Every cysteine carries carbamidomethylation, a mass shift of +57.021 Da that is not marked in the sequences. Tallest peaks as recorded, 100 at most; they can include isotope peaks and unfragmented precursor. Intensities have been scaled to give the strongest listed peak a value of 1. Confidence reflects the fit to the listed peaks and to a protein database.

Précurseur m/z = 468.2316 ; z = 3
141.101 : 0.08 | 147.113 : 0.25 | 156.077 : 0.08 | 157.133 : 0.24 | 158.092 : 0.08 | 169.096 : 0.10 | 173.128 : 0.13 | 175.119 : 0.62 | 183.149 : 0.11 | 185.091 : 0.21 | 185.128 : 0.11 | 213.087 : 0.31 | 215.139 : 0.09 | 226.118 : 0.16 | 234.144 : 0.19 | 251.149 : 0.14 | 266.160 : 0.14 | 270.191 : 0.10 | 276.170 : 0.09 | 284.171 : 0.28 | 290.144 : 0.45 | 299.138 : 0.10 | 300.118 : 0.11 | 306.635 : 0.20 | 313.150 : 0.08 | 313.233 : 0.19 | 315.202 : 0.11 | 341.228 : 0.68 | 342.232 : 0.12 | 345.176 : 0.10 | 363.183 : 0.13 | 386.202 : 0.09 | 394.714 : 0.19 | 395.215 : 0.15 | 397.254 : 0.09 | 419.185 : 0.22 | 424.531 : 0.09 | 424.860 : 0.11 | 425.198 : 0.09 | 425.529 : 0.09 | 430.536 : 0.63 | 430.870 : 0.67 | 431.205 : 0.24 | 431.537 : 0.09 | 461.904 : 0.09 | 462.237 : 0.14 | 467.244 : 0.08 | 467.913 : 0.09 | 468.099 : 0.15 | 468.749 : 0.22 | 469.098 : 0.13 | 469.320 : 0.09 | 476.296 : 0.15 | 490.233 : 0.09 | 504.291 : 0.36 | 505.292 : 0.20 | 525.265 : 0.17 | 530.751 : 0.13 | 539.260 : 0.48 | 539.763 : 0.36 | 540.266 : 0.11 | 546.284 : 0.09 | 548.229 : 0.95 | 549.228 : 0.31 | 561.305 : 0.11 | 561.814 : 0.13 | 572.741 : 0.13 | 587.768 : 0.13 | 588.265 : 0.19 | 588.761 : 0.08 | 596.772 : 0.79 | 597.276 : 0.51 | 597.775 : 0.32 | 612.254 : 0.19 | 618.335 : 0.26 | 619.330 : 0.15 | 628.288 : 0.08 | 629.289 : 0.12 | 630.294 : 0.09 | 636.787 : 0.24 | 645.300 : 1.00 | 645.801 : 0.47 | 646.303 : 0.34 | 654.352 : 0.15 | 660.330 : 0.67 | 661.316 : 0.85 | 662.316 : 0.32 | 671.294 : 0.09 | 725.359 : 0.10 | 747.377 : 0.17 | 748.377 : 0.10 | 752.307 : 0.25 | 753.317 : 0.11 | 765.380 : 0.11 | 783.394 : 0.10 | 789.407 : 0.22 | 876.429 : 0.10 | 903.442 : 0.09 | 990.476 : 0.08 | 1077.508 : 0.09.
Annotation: 175.119 [y1 +R]; 290.144 [y2 +D]; 419.185 [y3 +E]; 548.229 [y4 +E]; 661.316 [y5 +I]; 789.407 [y6 +K]; 903.442 [y7 +N]; 990.476 [y8 +S]; 1077.508 [y9 +S]; 539.260 [y9^2+]; 596.772 [y10^2+ +D]; 645.300 [y11^2+ +P]; 430.536 [y11^3+]; 158.092 [y1-17]; 386.202 [y6-18^2+]; 530.751 [y9-17^2+]; 587.768 [y10-18^2+]; 588.265 [y10-17^2+]; 636.787 [y11-17^2+]; 183.149 [a2]; 300.118 [int PDS]; 629.289 [int PDSSNK]; 430.870 [y11^3+ M+1]; 431.205 [y11^3+ M+2]; 431.537 [y11^3+ M+3]; 539.763 [y9^2+ M+1]; 540.266 [y9^2+ M+2]; 549.228 [y4 M+1]; 588.761 [y10-17^2+ M+1]; 597.276 [y10^2+ M+1]; 597.775 [y10^2+ M+2]; 630.294 [int PDSSNK M+1]; 645.801 [y11^2+ M+1]; 646.303 [y11^2+ M+2]; 662.316 [y5 M+1]
Putative peptide: LPDSSNKIEEDR
Match confidence: confident
Mods: none; Elemental formula: C57H95N17O24; Theoretical neutral mass: 1401.6736 Da; Error: -0.4 ppm; Bond coverage: 11 of 11; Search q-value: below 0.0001; Species: Homo sapiens; Measured neutral mass: 1401.673 Da; Order not fixed by the main ion series: none

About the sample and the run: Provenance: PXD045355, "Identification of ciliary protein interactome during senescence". Sampled organism(s): Homo sapiens. Conditions of this sample: strain: RPTEC/TERT1; material: renal proximal tubular epithelial cells; genotype: APEX2 only; extract: streptavidin enrichment of biotinylated proteins. The protein sample was treated with trypsin for digestion. The experiment used Q Exactive as its mass spectrometer.